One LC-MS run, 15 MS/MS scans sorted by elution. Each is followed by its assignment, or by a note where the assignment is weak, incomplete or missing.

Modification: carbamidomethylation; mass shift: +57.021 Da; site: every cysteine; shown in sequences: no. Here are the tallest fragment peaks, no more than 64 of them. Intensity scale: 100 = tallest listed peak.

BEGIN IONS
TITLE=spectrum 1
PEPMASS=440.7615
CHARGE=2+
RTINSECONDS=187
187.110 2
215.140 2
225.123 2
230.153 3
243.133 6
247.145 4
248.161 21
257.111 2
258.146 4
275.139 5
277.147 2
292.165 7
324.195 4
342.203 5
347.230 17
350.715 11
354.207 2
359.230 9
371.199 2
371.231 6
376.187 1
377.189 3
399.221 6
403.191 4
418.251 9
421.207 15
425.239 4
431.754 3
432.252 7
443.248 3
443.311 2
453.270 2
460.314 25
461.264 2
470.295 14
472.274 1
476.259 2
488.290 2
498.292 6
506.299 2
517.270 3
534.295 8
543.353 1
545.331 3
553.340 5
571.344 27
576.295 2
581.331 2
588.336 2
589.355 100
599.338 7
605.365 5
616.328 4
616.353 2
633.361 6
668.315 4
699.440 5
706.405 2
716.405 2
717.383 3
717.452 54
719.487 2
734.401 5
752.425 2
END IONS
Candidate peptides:
* YKELVTK [0.99]
Modifications: none; Mass error: +2.1 ppm; Matched intensity: 81%; Species: Acetivibrio thermocellus; Neutral mass: 879.508 Da
Peak annotations: 215.140 (int EL-CO); 225.123 (int EL-H2O); 230.153 (y(2)-H2O); 243.133 (int EL); 248.161 (y(2)); 258.146 (int KE); 275.139 (b(2)-NH3); 292.165 (b(2)); 342.203 (int ELV); 347.230 (y(3)); 350.715 (y(6)-NH3^2+); 359.230 (y(6)^2+); 371.231 (int KEL); 403.191 (b(3)-H2O); 421.207 (b(3)); 431.754 (precursor-H2O^2+); 432.252 (precursor-NH3^2+); 443.248 (int ELVT); 460.314 (y(4)); 470.295 (int KELV); 506.299 (a(4)); 517.270 (b(4)-NH3); 534.295 (b(4)); 571.344 (y(5)-H2O); 589.355 (y(5)); 605.365 (a(5)); 616.328 (b(5)-NH3); 633.361 (b(5)); 699.440 (y(6)-H2O); 716.405 (b(6)-H2O); 717.383 (b(6)-NH3); 717.452 (y(6)); 734.401 (b(6))

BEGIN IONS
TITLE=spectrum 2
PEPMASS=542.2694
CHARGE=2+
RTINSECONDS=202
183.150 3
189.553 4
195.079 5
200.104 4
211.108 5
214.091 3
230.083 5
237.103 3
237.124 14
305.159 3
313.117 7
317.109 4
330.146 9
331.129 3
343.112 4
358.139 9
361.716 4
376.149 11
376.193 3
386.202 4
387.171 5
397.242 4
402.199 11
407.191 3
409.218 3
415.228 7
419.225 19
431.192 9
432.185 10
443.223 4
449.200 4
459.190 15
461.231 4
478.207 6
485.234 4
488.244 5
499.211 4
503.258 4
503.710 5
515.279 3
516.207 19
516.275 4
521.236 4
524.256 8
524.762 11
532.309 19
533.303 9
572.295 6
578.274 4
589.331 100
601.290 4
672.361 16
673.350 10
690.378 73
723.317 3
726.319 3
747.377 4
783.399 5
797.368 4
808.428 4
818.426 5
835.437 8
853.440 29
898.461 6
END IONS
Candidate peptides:
* ETYTGINGTK [0.99]
Modifications: none; Mass error: -0.1 ppm; Matched intensity: 51%; Species: Acetivibrio thermocellus; Neutral mass: 1082.524 Da
Peak annotations: 376.149 (b(3)-H2O); 386.202 (int TGIN); 402.199 (y(4)-NH3); 419.225 (y(4)); 515.279 (y(5)-NH3); 532.309 (y(5)); 589.331 (y(6)); 672.361 (y(7)-H2O); 673.350 (y(7)-NH3); 690.378 (y(7)); 835.437 (y(8)-H2O); 853.440 (y(8))

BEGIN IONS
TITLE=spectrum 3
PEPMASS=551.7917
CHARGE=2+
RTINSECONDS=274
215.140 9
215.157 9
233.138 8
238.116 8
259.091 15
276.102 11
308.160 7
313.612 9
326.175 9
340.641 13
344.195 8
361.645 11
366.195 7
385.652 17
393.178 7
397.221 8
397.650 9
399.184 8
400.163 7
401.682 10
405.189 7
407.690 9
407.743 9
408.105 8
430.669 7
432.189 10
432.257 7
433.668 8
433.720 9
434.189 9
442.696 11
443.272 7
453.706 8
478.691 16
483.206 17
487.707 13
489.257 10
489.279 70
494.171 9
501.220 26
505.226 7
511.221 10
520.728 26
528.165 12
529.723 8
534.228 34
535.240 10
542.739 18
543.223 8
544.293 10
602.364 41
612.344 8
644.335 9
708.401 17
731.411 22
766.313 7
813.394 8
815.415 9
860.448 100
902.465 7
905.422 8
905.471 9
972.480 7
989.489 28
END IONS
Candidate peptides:
* IEEEIGAVSR [0.99]
Modifications: none; Mass error: +2.0 ppm; Matched intensity: 37%; Species: Acetivibrio thermocellus; Neutral mass: 1101.569 Da
Peak annotations: 215.140 (a(2)); 344.195 (y(3)-NH3); 432.257 (y(4)); 483.206 (b(4)-H2O); 489.279 (y(5)); 501.220 (b(4)); 602.364 (y(6)); 731.411 (y(7)); 860.448 (y(8)); 989.489 (y(9))

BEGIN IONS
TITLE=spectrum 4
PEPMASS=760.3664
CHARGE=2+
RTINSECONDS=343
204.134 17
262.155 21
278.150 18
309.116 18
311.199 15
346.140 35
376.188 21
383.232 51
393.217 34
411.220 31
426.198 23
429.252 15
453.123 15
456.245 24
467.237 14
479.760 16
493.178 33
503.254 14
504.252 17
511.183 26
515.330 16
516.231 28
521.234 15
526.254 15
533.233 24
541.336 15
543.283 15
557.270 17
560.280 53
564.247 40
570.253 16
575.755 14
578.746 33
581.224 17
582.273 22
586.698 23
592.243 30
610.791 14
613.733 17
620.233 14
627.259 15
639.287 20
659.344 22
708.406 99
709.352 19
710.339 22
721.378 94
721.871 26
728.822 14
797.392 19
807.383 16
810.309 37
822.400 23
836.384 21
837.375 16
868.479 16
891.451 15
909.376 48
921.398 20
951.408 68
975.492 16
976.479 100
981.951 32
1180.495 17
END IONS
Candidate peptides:
* ELVNIDGDSESVSR [0.90]
Modifications: none; Mass error: +1.4 ppm; Matched intensity: 8%; Species: Acetivibrio thermocellus; Neutral mass: 1518.718 Da
Peak annotations: 262.155 (y(2)); 456.245 (b(4)); 836.384 (y(8)); 951.408 (y(9))

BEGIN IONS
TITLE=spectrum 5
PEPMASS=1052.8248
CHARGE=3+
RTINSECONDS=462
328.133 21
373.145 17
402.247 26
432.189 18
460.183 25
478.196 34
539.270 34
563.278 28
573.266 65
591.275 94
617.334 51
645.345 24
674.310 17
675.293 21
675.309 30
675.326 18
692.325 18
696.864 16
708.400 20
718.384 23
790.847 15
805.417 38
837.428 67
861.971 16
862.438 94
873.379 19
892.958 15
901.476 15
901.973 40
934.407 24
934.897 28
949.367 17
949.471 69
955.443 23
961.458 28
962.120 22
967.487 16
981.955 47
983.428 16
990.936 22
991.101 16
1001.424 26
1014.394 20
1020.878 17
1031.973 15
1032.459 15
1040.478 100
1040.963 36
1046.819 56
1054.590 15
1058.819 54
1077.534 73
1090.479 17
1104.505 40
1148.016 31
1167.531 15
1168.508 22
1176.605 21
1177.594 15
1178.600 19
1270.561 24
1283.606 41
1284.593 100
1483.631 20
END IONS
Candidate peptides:
* EFNSITCENEMKPDATLVQSGSTNTNIR [0.99]
Modifications: only the fixed ones; Mass error: +0.8 ppm; Matched intensity: 61%; Species: Acetivibrio thermocellus; Neutral mass: 3155.453 Da
Peak annotations: 373.145 (b(3)-H2O); 402.247 (y(3)); 460.183 (b(4)-H2O); 478.196 (b(4)); 539.270 (y(10)^2+); 573.266 (b(5)-H2O); 591.275 (b(5)); 617.334 (y(5)); 645.345 (y(12)^2+); 674.310 (b(6)-H2O); 675.293 (b(6)-NH3); 692.325 (b(6)); 718.384 (y(6)); 790.847 (b(13)^2+); 805.417 (y(7)); 837.428 (y(16)^2+); 862.438 (y(8)); 892.958 (y(17)-NH3^2+); 901.476 (y(17)^2+); 934.407 (b(16)^2+); 949.471 (y(9)); 990.936 (b(17)^2+); 1031.973 (b(18)-NH3^2+); 1040.478 (b(18)^2+); 1046.819 (precursor-H2O^3+); 1077.534 (y(10)); 1104.505 (b(19)^2+); 1148.016 (b(20)^2+); 1167.531 (b(21)-H2O^2+); 1176.605 (y(11)); 1270.561 (b(23)^2+); 1283.606 (y(23)^2+); 1483.631 (b(12))

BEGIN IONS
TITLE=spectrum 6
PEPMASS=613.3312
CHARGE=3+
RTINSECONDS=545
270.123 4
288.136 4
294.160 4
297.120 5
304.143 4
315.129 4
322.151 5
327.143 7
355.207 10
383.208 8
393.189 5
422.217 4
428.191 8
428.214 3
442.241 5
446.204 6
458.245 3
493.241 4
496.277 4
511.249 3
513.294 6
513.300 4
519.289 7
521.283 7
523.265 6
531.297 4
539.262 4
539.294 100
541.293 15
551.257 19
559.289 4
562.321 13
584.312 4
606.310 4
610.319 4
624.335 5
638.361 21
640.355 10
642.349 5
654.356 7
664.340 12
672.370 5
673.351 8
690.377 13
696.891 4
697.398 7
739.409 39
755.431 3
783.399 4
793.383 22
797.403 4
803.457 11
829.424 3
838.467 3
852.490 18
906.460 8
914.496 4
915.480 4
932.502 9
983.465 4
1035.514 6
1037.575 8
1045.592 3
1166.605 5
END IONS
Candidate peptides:
* GTWTLLEGQLTVPSHAK [0.99]
Modifications: none; Mass error: -0.9 ppm; Matched intensity: 55%; Species: Acetivibrio thermocellus; Neutral mass: 1836.972 Da
Peak annotations: 270.123 (int TW-H2O); 288.136 (int TW); 297.120 (int EGQ-H2O); 315.129 (int EGQ); 322.151 (int PSH); 327.143 (b(3)-H2O); 355.207 (y(3)); 393.189 (int PSHA); 428.191 (b(4)-H2O); 428.214 (int LEGQ); 442.241 (y(4)); 446.204 (b(4)); 519.289 (y(10)^2+); 521.283 (y(5)-H2O); 539.294 (y(5)); 559.289 (b(5)); 638.361 (y(6)); 640.355 (y(12)^2+); 654.356 (b(6)-H2O); 672.370 (b(6)); 696.891 (y(13)^2+); 739.409 (y(7)); 783.399 (b(7)-H2O); 852.490 (y(8)); 1037.575 (y(10)); 1166.605 (y(11))

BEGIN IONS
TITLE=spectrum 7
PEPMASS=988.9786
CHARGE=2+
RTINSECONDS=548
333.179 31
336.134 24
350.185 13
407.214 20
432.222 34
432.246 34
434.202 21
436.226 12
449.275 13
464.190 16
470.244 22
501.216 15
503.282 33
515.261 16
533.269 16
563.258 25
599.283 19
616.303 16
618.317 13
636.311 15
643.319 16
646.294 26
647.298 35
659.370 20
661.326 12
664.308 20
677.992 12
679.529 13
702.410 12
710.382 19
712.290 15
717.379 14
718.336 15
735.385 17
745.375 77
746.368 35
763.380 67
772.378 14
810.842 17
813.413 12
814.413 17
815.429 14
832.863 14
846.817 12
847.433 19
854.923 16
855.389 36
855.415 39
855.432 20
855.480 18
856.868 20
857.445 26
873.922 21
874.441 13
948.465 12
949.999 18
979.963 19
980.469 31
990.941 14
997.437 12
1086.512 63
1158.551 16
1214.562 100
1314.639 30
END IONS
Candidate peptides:
* VMGFQTVGAGSEYFAVDAK [0.99]
Modifications: none; Mass error: +3.9 ppm; Matched intensity: 43%; Species: Acetivibrio thermocellus; Neutral mass: 1975.943 Da
Peak annotations: 333.179 (y(3)); 432.246 (y(4)); 434.202 (int GFQT); 503.282 (y(5)); 563.258 (b(5)); 599.283 (y(12)-NH3^2+); 646.294 (b(6)-H2O); 664.308 (b(6)); 735.385 (a(7)); 745.375 (b(7)-H2O); 763.380 (b(7)); 813.413 (y(7)); 873.922 (y(17)^2+); 948.465 (b(10)); 979.963 (precursor-H2O^2+); 980.469 (precursor-NH3^2+); 1086.512 (y(10)); 1214.562 (y(12))

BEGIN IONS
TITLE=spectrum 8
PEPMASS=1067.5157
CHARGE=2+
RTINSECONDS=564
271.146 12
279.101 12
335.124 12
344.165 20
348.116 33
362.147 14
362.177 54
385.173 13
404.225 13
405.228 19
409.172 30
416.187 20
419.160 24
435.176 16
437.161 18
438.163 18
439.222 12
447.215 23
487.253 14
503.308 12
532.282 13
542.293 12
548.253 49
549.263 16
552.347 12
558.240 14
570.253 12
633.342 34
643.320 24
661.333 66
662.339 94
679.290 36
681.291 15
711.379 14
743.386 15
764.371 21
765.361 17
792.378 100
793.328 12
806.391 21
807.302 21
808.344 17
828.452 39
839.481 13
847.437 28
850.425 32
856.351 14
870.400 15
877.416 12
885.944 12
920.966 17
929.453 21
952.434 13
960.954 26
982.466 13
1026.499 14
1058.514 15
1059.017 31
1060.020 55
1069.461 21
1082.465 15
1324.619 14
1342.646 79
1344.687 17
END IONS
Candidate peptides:
* LTM[Oxidation]WIMPNSDTPDQDLLK [0.90]
Modifications: oxidation on M3; Mass error: +2.2 ppm; Matched intensity: 35%; Species: Acetivibrio thermocellus; Neutral mass: 2133.017 Da
Peak annotations: 344.165 (b(3)-H2O); 362.177 (b(3)); 548.253 (b(4)); 633.342 (a(5)); 643.320 (b(5)-H2O); 661.333 (b(5)); 792.378 (b(6)); 828.452 (y(7)); 1026.499 (y(9)-H2O); 1058.514 (precursor-H2O^2+); 1059.017 (precursor-NH3^2+); 1324.619 (y(12)-H2O); 1342.646 (y(12))

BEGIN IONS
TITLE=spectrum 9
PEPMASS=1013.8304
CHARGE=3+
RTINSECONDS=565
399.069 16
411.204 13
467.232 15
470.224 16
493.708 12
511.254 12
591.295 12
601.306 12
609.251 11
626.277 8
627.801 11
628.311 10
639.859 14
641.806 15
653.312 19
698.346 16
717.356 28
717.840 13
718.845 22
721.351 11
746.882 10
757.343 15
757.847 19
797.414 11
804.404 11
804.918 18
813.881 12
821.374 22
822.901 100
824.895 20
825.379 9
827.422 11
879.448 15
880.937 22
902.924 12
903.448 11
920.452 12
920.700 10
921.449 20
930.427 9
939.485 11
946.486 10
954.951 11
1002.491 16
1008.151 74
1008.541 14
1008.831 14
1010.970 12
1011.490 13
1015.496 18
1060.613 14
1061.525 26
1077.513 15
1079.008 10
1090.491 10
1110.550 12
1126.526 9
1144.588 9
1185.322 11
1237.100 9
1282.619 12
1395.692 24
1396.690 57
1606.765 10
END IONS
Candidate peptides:
* ENGVEVVHFDGVIPNPTTDVVTEGANMAK [0.90]
Modifications: none; Mass error: +1.3 ppm; Matched intensity: 40%; Species: Acetivibrio thermocellus; Neutral mass: 3038.469 Da
Peak annotations: 511.254 (int PNPTT); 591.295 (y(6)); 626.277 (int PNPTTD); 641.806 (b(12)^2+); 698.346 (b(13)^2+); 717.356 (y(14)^2+); 746.882 (b(14)^2+); 813.881 (y(16)-H2O^2+); 821.374 (y(8)); 822.901 (y(16)^2+); 879.448 (y(17)^2+); 920.452 (y(9)); 1002.491 (y(10)-NH3); 1008.151 (precursor-NH3^3+); 1010.970 (b(19)^2+); 1011.490 (b(9)); 1126.526 (b(10)); 1282.619 (b(12)); 1395.692 (b(13)); 1606.765 (b(15))

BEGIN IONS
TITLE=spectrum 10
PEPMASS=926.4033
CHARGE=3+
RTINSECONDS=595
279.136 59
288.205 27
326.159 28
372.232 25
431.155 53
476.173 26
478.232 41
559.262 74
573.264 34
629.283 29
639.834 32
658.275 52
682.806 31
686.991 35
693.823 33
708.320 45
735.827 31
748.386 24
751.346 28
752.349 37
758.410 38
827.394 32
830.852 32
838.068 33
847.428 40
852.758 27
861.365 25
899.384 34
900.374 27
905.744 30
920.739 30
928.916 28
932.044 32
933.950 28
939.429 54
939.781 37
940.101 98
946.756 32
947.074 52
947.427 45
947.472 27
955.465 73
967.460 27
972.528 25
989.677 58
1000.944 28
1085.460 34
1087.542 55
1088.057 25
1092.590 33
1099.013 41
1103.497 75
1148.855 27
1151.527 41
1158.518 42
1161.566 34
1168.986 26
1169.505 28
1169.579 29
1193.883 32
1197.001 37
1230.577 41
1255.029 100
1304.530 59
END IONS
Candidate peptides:
* GLVDGMGM[Oxidation]QSHWVMDYPSISM[Oxidation]FEK [0.30]
* GLVDGMGM[Oxidation]QSHWVM[Oxidation]DYPSISMFEK [0.10]
* GLVDGM[Oxidation]GMQSHWVMDYPSISM[Oxidation]FEK [0.10]
Too few site-determining ions to place the modification firmly.
Neutral mass: 2776.188 Da
Peak annotations for the leading candidate: 559.262 (y(9)^2+); 573.264 (b(6)); 658.275 (b(12)^2+); 752.349 (y(6)-H2O); 830.852 (b(15)^2+); 920.739 (precursor-NH3^3+); 1000.944 (y(16)^2+); 1168.986 (b(21)-H2O^2+); 1197.001 (y(20)^2+)

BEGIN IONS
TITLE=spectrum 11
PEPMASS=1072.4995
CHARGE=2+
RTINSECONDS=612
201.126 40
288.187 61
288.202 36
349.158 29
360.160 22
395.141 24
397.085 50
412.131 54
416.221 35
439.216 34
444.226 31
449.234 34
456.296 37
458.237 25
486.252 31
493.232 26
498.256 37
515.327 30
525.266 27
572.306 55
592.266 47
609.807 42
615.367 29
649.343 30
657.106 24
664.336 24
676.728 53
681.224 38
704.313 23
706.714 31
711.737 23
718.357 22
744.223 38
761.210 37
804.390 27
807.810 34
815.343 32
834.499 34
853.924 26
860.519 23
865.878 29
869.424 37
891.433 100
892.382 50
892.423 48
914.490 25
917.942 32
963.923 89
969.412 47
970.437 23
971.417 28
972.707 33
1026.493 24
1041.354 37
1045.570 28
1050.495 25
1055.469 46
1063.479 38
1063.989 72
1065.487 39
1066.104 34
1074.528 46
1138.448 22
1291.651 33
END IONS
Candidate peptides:
* TVFTEDFENGLSSNWEIR [0.90]
Modifications: none; Mass error: -0.6 ppm; Matched intensity: 21%; Species: Acetivibrio thermocellus; Neutral mass: 2142.984 Da
Peak annotations: 201.126 (b(2)); 288.202 (y(2)); 449.234 (b(4)); 804.390 (y(6)); 891.433 (y(7)); 963.923 (y(16)-NH3^2+); 969.412 (b(8)); 1063.479 (precursor-H2O^2+); 1063.989 (precursor-NH3^2+)

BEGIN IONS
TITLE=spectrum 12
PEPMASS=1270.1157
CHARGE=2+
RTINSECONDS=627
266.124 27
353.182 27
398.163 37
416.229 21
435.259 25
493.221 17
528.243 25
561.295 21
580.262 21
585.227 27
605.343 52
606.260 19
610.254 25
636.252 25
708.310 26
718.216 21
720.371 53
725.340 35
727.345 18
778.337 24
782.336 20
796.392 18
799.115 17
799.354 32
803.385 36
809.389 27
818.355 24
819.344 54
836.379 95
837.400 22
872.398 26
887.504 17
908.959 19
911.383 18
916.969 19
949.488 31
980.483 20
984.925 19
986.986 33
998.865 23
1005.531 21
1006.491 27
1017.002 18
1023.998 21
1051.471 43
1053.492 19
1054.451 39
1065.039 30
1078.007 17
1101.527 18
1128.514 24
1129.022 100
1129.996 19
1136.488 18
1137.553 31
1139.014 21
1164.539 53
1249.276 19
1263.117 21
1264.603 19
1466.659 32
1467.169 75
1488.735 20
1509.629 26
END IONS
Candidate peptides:
* LSEYSQQPISELISDEDMSLVR [0.90]
Modifications: none; Mass error: +0.4 ppm; Matched intensity: 27%; Species: Acetivibrio thermocellus; Neutral mass: 2538.217 Da
Peak annotations: 493.221 (b(4)); 580.262 (b(5)); 605.343 (y(5)); 708.310 (b(6)); 720.371 (y(6)); 818.355 (b(7)-H2O); 819.344 (b(7)-NH3); 836.379 (b(7)); 980.483 (y(17)^2+); 1023.998 (y(18)^2+); 1051.471 (y(9)); 1164.539 (y(10)); 1488.735 (b(13))

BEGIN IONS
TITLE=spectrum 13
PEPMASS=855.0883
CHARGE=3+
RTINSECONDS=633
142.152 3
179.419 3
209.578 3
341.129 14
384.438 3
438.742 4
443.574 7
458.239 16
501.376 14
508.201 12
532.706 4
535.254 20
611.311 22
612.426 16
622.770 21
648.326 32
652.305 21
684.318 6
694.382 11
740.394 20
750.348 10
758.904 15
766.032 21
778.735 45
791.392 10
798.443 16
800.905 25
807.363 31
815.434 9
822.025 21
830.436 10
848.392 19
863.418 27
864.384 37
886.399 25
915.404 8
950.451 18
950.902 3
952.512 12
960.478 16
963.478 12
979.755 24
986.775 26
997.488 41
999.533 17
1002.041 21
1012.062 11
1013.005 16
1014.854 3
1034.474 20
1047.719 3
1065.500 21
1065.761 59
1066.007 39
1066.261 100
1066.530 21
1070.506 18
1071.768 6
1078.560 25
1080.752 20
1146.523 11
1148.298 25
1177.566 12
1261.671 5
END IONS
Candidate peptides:
* AGAAEMLAFQPDTIIAVGGGSAMDAAK [0.60]
Neutral mass: 2562.243 Da
Peak annotations: 535.254 (y(5)); 750.348 (y(8)); 807.363 (y(9)); 864.384 (y(10)); 960.478 (y(20)^2+); 1070.506 (b(11)-NH3)

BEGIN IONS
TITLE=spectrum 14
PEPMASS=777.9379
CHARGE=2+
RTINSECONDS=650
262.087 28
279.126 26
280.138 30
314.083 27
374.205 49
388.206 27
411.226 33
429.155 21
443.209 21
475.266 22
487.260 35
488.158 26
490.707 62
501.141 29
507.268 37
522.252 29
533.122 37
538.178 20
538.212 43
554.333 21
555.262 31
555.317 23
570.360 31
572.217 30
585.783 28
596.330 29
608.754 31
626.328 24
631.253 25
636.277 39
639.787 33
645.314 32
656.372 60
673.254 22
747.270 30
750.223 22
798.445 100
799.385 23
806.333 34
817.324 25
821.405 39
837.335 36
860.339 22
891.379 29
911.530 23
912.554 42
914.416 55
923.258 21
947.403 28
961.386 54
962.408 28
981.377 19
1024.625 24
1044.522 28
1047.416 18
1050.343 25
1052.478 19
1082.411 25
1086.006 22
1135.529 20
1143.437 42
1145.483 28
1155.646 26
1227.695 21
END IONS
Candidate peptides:
* TNLAMLIPTIPGWK [0.90]
Modifications: none; Mass error: -1.8 ppm; Matched intensity: 12%; Species: Acetivibrio thermocellus; Neutral mass: 1553.861 Da
Peak annotations: 487.260 (y(4)); 626.328 (b(6)-H2O); 798.445 (y(7)); 911.530 (y(8)); 1024.625 (y(9)); 1155.646 (y(10))

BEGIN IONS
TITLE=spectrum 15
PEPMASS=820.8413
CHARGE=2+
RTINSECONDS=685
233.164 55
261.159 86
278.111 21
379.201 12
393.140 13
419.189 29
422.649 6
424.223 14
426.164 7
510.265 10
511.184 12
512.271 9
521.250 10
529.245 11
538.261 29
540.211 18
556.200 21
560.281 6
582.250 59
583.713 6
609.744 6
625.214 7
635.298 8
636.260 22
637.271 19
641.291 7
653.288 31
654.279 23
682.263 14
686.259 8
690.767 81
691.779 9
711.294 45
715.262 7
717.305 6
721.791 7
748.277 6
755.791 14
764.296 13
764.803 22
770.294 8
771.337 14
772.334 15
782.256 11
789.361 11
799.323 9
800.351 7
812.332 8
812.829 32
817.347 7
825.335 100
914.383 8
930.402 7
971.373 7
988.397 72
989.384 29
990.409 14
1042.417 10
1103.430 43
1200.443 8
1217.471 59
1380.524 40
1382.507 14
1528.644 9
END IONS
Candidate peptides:
* LFYNDYNEYEDR [0.90]
Modifications: none; Mass error: -6.7 ppm; Matched intensity: 71%; Species: Acetivibrio thermocellus; Neutral mass: 1639.668 Da
Peak annotations: 233.164 (a(2)); 261.159 (b(2)); 278.111 (int YN); 393.140 (int YND); 419.189 (y(3)); 424.223 (b(3)); 538.261 (b(4)); 540.211 (int FYND); 556.200 (int YNDY); 582.250 (y(4)); 636.260 (b(5)-NH3); 653.288 (b(5)); 682.263 (y(10)-NH3^2+); 690.767 (y(10)^2+); 711.294 (y(5)); 755.791 (y(11)-NH3^2+); 764.296 (y(11)^2+); 764.803 (y(11)^2+ M+1); 799.323 (b(6)-NH3); 812.332 (precursor-NH3^2+); 825.335 (y(6)); 930.402 (b(7)); 971.373 (y(7)-NH3); 988.397 (y(7)); 1042.417 (b(8)-NH3); 1103.430 (y(8)); 1200.443 (y(9)-NH3); 1217.471 (y(9)); 1380.524 (y(10))

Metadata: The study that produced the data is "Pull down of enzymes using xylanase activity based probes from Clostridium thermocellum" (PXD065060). In terms of species, the sample is from Acetivibrio thermocellus DSM 2360. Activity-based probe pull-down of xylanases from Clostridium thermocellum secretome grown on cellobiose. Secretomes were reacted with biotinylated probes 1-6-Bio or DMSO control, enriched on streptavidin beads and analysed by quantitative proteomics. Proteins were subjected to digestion with trypsin. Tandem mass spectra were obtained on timsTOF HT.